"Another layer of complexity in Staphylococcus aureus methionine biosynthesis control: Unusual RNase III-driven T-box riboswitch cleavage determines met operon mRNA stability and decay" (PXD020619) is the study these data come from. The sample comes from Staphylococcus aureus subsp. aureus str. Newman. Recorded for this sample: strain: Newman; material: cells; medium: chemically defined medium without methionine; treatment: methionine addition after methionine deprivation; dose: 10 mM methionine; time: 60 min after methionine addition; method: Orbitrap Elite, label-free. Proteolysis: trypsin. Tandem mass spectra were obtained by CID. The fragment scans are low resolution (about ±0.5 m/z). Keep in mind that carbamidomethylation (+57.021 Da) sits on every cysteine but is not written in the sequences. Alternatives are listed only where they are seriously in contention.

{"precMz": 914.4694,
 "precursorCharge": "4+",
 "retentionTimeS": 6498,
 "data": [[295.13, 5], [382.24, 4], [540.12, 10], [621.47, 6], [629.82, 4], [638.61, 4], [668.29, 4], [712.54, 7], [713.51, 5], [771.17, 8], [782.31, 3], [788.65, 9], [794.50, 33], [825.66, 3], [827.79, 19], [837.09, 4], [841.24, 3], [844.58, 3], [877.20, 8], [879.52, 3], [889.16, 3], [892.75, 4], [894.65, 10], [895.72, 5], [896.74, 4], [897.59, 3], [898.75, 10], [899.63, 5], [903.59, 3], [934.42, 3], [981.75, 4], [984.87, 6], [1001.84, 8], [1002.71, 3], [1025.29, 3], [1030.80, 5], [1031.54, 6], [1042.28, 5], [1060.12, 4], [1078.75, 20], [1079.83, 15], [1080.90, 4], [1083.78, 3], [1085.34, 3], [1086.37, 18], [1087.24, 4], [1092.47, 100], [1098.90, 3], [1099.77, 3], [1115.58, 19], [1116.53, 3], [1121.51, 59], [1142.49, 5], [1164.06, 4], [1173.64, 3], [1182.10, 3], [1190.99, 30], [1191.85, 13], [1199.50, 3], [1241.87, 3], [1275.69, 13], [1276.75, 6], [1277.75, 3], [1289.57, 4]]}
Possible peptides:
1) M[Oxidation]FSPSPAHFGAEPNSNTNVIDLAYPGVLPVVNKR	high
Calculated monoisotopic mass: 3653.8301 Da | Intensity explained: 39% | Bond coverage: 15 of 33 | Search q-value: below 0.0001 | Protein match: Aspartyl/glutamyl-tRNA(Asn/Gln) amidotransferase subunit B (gatB, A6QIC7) | Organism: Staphylococcus aureus | Order not fixed by the main ion series: M1-F2, P4-E12, S15-N16, I20-D21, L22-A23, G26-V27, P29-R34
Marked peaks: y6 at 712.54, y7 at 825.66, y9 at 981.75, y10 at 1078.75, y10^2+ at 540.12, y11 at 1241.87, y15^2+ at 827.79, y16^2+ at 877.20, y18^2+ at 984.87, y20^2+ at 1085.34, y21^2+ at 1142.49, y22^2+ at 1190.99, y22^3+ at 794.50, b2 at 295.13, b3 at 382.24, b12 at 1275.69, b17^2+ at 894.65, b21^2+ at 1115.58, y10 13C at 1079.83, b12 13C at 1276.75